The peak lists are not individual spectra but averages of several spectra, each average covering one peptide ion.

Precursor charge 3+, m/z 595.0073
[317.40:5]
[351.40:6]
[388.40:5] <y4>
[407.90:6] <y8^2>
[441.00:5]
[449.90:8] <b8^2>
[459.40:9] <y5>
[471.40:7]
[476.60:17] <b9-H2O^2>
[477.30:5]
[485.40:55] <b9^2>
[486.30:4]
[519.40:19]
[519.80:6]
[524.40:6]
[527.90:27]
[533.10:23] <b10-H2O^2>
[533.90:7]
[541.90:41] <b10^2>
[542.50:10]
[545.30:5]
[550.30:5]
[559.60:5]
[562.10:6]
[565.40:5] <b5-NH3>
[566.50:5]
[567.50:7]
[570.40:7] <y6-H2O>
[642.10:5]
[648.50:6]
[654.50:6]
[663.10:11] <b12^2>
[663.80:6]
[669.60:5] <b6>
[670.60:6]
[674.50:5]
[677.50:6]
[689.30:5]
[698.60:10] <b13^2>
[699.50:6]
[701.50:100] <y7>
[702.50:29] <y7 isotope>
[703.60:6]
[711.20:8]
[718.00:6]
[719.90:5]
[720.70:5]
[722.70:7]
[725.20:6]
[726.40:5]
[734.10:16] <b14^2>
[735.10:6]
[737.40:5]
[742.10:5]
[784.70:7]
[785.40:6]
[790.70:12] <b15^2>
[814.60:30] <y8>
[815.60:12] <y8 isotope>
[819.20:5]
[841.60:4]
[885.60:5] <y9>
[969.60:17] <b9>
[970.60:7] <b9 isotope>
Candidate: QRIALSDNAIIEAALGK
Match probability: 99%
Alternatives: none
Modified residues: none; Calculated monoisotopic mass: 1781.9999 Da; Explained intensity: 61%; Cleavages seen: 8 of 16; Source protein: Large ribosomal subunit protein uL30C (rpl701, O60143); Residues: 167-183; Species: Schizosaccharomyces pombe; Order not fixed by the main ion series: Q1-S6, D7-N8, I11-E12, G16-K17

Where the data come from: Species: Schizosaccharomyces pombe. Fragmentation was done with CID. Expect fragment mass errors of up to 0.5 m/z.